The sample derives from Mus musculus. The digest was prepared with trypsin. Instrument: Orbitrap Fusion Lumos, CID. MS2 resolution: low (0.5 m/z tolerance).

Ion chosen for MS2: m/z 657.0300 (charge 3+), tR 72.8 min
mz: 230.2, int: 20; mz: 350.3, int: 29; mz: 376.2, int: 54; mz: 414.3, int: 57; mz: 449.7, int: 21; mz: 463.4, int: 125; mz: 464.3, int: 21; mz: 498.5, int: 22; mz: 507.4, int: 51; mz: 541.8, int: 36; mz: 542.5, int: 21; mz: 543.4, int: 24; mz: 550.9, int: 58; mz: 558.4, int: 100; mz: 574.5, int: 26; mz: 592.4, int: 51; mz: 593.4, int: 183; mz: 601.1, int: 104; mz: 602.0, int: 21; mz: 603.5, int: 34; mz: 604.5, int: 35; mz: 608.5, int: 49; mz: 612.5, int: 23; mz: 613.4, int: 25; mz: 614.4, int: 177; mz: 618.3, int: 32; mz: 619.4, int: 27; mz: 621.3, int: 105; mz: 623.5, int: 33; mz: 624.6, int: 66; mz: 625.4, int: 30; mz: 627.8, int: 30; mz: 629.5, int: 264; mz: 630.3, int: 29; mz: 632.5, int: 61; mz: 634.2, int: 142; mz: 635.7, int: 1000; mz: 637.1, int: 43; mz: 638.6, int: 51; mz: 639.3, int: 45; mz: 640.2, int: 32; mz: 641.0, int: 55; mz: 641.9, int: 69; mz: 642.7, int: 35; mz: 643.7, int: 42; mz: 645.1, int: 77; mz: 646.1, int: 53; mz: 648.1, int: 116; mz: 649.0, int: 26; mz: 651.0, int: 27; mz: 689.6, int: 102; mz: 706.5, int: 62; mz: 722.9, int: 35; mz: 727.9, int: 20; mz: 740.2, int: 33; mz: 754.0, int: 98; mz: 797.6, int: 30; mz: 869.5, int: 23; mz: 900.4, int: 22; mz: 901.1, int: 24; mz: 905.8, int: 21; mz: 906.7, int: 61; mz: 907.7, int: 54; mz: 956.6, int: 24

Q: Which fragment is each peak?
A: {"y1": 376.2, "y2": 463.4, "y3": 592.4, "y4": 706.5, "y5": 869.5, "y6": 956.6, "y9++": 635.7, "b10++": 689.6, "b11++": 754.0, "y2 13C": 464.3}

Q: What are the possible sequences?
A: [TMT6plex]-RLAEQVSSYNESK[TMT6plex]
P(correct): 99%
Could also be: -

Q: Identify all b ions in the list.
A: b10 and b11.

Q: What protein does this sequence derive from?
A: GPALPP motifs-containing protein 1 (Gpalpp1, Q69ZC8), residues 265 to 277.

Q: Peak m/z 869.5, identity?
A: m/z 869.5 is labelled y5, which refers to the last 5 residues (YNESK), charge 1+.

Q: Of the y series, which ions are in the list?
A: y1, y2, y3, y4, y5, y6 and y9.